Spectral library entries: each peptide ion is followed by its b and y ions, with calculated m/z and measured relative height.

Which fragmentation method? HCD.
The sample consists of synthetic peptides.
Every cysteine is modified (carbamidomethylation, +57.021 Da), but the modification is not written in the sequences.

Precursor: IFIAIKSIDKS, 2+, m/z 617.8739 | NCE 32
106.050 (21) (y1); 234.145 (128) (y2)
261.160 (999) (b2); 349.172 (85) (y3)
374.244 (213) (b3); 431.256 (85) (y8^2)
445.281 (191) (b4); 462.256 (42) (y4)
487.798 (276) (y9^2); 549.288 (170) (y5)
558.365 (42) (b5); 561.332 (234) (y10^2)
677.383 (276) (y6); 773.492 (42) (b7)
790.467 (255) (y7); 861.504 (701) (y8)
974.588 (638) (y9); 1001.603 (64) (b9)
1121.656 (149) (y10)

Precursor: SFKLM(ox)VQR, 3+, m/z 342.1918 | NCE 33
175.119 (999) (y1); 303.178 (316) (y2)
395.734 (216) (y6^2); 402.246 (516) (y3)
469.268 (117) (y7^2); 476.287 (117) (b4)
549.281 (383) (y4); 662.365 (466) (y5)

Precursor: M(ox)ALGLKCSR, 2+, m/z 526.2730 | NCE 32
175.119 (50) (y1); 219.080 (350) (b2)
262.151 (50) (y2); 275.642 (10) (y4^2)
332.164 (250) (b3); 360.695 (130) (y6^2)
389.185 (50) (b4); 417.237 (470) (y7^2)
422.182 (210) (y3); 452.755 (160) (y8^2)
502.269 (30) (b5); 550.277 (320) (y4)
663.361 (160) (y5); 720.382 (999) (y6)
833.466 (430) (y7); 904.503 (110) (y8)

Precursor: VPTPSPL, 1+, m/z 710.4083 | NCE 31
197.128 (150) (b2); 229.155 (999) (y2)
298.176 (160) (b3); 316.187 (120) (y3)
395.229 (90) (b4); 413.239 (589) (y4)
482.261 (230) (b5); 514.287 (90) (y5)
611.340 (210) (y6)

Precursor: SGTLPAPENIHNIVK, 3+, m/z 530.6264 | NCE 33
145.061 (30) (b2); 147.113 (90) (y1)
246.108 (330) (b3); 246.181 (60) (y2)
359.193 (20) (b4); 359.265 (10) (y3)
419.251 (20) (y7^2); 473.308 (50) (y4)
483.772 (20) (y8^2); 532.298 (999) (y9^2)
567.817 (160) (y10^2); 610.367 (70) (y5)
616.343 (320) (y11^2); 672.885 (40) (y12^2)
723.451 (20) (y6); 837.494 (80) (y7)
966.537 (40) (y8); 1063.589 (220) (y9)
1134.627 (20) (y10); 1231.679 (10) (y11)

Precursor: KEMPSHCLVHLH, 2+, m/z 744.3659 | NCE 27
156.077 (999) (y1); 258.145 (30) (b2)
269.161 (360) (y2); 389.185 (290) (b3)
406.220 (250) (y3); 458.235 (20) (y7^2)
486.238 (20) (b4); 505.288 (70) (y4)
541.760 (30) (b9^2); 550.277 (200) (y9^2)
573.270 (20) (b5); 610.289 (400) (b10^2)
615.797 (470) (y10^2); 618.372 (50) (y5)
666.831 (529) (b11^2); 680.318 (170) (y11^2)
710.329 (60) (b6); 778.403 (90) (y6)
870.360 (40) (b7); 915.462 (70) (y7)
983.444 (60) (b8); 1002.494 (40) (y8)
1082.512 (230) (b9); 1099.547 (450) (y9)
1219.571 (210) (b10); 1230.587 (70) (y10)
1332.655 (330) (b11); 1359.630 (20) (y11)

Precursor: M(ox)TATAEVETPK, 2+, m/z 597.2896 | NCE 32
147.113 (90) (y1); 244.166 (689) (y2)
249.090 (949) (b2); 320.127 (240) (b3)
345.213 (370) (y3); 421.175 (50) (b4)
474.256 (170) (y4); 573.324 (310) (y5)
621.255 (10) (b6); 702.367 (460) (y6)
773.404 (579) (y7); 874.452 (999) (y8)
945.489 (789) (y9); 1046.536 (200) (y10)